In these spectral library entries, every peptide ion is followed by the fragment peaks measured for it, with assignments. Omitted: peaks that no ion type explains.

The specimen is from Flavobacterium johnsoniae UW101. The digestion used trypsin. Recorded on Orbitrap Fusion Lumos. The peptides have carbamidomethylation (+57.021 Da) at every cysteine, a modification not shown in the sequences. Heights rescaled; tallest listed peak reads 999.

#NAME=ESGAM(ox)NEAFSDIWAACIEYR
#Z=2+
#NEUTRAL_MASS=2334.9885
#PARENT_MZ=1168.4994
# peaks
175.119|357 y1
244.093|276 internal NE
262.086|230 internal M(ox)N
274.103|202 b3
315.130|333 internal NEA
327.130|518 b4-H2O
338.183|619 y2
403.163|220 internal CIE
462.166|227 internal AM(ox)NE
467.225|308 y3
474.164|297 b5-H2O
580.311|280 y4
717.249|266 b7-H2O
740.340|583 y5
811.376|638 y6
882.417|744 y7
1068.491|999 y8
1181.579|582 y9
1296.606|271 y10
1383.641|693 y11
1530.710|939 y12
1601.743|580 y13
END
Est. probability: 0.99